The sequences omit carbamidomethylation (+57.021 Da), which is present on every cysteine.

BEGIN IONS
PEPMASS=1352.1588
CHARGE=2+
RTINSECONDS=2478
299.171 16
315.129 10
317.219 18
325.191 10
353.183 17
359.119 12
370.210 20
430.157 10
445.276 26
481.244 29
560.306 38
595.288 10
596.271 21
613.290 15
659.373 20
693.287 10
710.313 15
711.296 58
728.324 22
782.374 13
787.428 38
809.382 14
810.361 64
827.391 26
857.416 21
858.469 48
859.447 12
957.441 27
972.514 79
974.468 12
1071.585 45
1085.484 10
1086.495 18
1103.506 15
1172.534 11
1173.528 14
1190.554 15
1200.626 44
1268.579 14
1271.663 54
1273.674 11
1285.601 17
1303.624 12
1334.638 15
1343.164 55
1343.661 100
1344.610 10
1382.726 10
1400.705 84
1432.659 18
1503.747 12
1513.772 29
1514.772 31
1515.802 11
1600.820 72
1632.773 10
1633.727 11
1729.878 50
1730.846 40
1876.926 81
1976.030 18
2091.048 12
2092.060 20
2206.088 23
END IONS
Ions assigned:
299.17,b3
315.13,internal-AQD
317.22,y3
353.18,b4-17
359.12,internal-QDD
370.21,b4
430.16,internal-AQDD
445.28,y4
481.24,b5-17
560.31,y5
595.29,b6-18
596.27,b6-17
613.29,b6
659.37,y6
710.31,b7-18
711.30,b7-17
728.32,b7
787.43,y7
809.38,b8-18
810.36,b8-17
827.39,b8
858.47,y8
957.44,b9-17
972.51,y9
974.47,b9
1071.59,y10
1085.48,b10-18
1086.50,b10-17
1103.51,b10
1172.53,b11-18
1173.53,b11-17
1190.55,b11
1200.63,y11
1271.66,y12
1285.60,b12-18
1303.62,b12
1343.16,precursor-18^2
1343.66,precursor-17^2
1400.71,y13
1432.66,b13
1513.77,y14
1514.77,y14+i
1600.82,y15
1729.88,y16
1876.93,y17
1976.03,y18
2091.05,y19
2092.06,y19+i
2206.09,y20
Suggested sequence: QGLAQDDVFESIEAEVNAQVDQAVK
Chance of being right: 99%
Also possible: none
Mods: none
Calculated mass: 2702.3035 Da
Precursor mass error: -0.2 ppm
Intensity explained: 88%
Cleavages seen: 20 of 24
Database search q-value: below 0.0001
Protein: Pyruvate dehydrogenase E1 component subunit alpha (pdhA, Q1D8Y8)
Protein positions: 294-318
Neutral mass: 2702.303 Da
Residues whose order the peaks leave open: Q1-L3, A23-K25

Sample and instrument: Taxonomy: Myxococcus xanthus. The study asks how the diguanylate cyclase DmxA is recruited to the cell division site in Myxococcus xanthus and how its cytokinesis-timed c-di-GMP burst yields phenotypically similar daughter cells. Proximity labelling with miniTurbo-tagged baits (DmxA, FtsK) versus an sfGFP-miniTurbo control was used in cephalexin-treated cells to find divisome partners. Recorded for this sample: material: cells; treatment: biotin 100 µM and cephalexin 35 µg/ml; time: 4 h; medium: 1% CTT liquid medium; extract: streptavidin enrichment of biotinylated proteins, on-bead tryptic digest. Proteins were cut into peptides with trypsin. MS instrument: Orbitrap Exploris 480 | fragmentation: HCD.